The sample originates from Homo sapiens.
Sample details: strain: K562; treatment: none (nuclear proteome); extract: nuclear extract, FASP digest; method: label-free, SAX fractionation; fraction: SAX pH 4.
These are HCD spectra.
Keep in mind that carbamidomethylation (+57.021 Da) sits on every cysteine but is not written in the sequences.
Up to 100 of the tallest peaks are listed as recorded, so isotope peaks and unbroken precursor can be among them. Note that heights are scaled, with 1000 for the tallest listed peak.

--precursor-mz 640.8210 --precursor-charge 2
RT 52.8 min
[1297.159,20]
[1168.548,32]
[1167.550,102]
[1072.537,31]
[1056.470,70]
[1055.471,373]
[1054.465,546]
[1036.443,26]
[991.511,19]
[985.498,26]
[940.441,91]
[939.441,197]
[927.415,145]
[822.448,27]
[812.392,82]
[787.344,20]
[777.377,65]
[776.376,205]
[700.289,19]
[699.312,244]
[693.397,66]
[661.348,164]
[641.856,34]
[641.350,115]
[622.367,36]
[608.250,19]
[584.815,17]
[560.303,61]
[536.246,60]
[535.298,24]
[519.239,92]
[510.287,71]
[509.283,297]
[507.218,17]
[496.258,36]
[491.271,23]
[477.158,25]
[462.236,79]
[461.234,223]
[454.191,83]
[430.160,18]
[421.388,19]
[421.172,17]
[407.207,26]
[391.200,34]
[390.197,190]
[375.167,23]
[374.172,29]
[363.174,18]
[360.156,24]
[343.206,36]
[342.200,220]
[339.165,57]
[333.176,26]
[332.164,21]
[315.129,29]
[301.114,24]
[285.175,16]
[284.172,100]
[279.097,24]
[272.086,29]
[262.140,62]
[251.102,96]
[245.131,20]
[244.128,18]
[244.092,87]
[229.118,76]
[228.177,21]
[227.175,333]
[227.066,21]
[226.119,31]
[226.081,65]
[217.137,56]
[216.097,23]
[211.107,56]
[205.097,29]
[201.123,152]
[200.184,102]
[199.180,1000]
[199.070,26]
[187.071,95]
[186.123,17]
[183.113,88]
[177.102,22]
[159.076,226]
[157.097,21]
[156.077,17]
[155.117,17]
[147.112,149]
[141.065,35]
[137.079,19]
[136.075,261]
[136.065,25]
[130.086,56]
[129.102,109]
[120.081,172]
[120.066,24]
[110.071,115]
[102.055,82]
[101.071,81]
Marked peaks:
129.10 y1-H2O
130.09 y1-NH3
136.08 imm Y
137.08 imm Y isotope
147.11 y1
183.11 TV-H2O internal
199.18 a2
200.18 a2 isotope
201.12 TV internal
227.18 b2
228.18 b2 isotope
229.12 LD internal
244.09 GAD internal
244.13 y2-H2O
251.10 DY-CO internal
262.14 y2
279.10 DY internal
315.13 AGAD internal
333.18 y3
342.20 b3
343.21 b3 isotope
390.20 y4
391.20 y4 isotope
461.23 y5
462.24 y5 isotope
560.30 y6
661.35 y7
776.38 y8
777.38 y8 isotope
939.44 y9
940.44 y9 isotope
1054.47 y10
1055.47 y10 isotope
1056.47 y10 2nd isotope
1167.55 y11
1168.55 y11 isotope
Putative peptide: LLDYDTVAGADK
Conf.: secure
Molecular formula: C56H89N13O21 | Theoretical neutral mass: 1279.6296 Da | Explained intensity: 62% | Backbone bonds with an ion: 11 of 11 | Protein: Splicing factor 3B subunit 3 (SF3B3, Q15393) | Location: 1038-1049 | Taxon: Homo sapiens | Observed mass: 1279.627 Da
Probably co-isolated: DANESGFESYEALPQHK (3+), giving b2 187.07, y2 284.17, b3 301.11, y4 509.28, y5 622.37, y7 822.45, y9 1072.54